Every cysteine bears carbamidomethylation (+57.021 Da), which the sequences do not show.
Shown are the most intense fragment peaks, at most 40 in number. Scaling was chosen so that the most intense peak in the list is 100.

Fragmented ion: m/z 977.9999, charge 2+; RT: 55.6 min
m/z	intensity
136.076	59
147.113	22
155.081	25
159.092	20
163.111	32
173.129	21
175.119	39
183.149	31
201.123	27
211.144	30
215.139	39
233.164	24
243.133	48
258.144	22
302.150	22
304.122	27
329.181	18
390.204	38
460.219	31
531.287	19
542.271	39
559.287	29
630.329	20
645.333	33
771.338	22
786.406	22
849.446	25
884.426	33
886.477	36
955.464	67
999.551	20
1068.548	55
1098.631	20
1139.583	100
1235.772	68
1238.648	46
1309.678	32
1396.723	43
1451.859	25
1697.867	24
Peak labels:
175.119	y1
542.271	y4
771.338	y6
884.426	y7
955.464	y8
1068.548	y9
1139.583	y10
1238.648	y11
1309.678	y12
1396.723	y13
1697.867	y16
258.144	b3
559.287	b6
155.081	PG internal
183.149	IP-CO internal
211.144	IP internal
302.150	PGF internal
329.181	SAVA internal
460.219	PGFSA internal
136.076	Imm-Y
Match: SGIPGFSAVALALNDFGYR [90%]
Elemental formula: C90H135N23O26
Theoretical neutral mass: 1953.9949 Da
Cleavages seen: 11 of 18
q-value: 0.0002
Residues the ladder does not order: S1-I3, P4-F6, N14-D15, F16-Y18

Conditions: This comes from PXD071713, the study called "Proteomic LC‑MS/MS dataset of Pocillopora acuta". The sample comes from Pocillopora acuta. Recorded for this sample: material: whole larvae (pool of 10); time: stage 4 settler. Proteins were cut into peptides with trypsin. For these measurements the instrument was Q Exactive HF and fragmentation was done by HCD.